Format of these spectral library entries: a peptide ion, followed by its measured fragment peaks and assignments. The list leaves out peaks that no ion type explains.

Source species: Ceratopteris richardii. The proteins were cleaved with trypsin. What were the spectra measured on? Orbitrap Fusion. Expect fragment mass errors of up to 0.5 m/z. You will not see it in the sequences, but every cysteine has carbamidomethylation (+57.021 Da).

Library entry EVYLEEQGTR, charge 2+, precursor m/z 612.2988
'332.98','349' "y3"
'374.03','259' "b3-18"
'444.07','229' "y4-17"
'461.10','284' "y4"
'487.04','600' "b4-18"
'498.26','944' "y8^2"
'505.07','145' "b4"
'573.18','230' "y5-17"
'590.18','874' "y5"
'591.16','222' "y5 M+1"
'634.30','138' "b5"
'702.07','152' "y6-17"
'719.14','999' "y6"
'720.07','335' "y6 M+1"
'745.12','134' "b6-18"
'832.13','447' "y7"
'833.15','156' "y7 M+1"
'995.22','445' "y8"
'996.24','190' "y8 M+1"
Estimated confidence: very strong

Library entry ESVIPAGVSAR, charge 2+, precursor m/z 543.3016
'333.28','424' "y3"
'401.43','147' "a4"
'411.28','517' "b4-18"
'489.54','218' "y5"
'534.24','703' "parent-18^2"
'579.34','89' "b6-18"
'657.25','999' "y7"
'658.31','519' "y7 M+1"
'840.44','95' "b9"
Estimated confidence: strong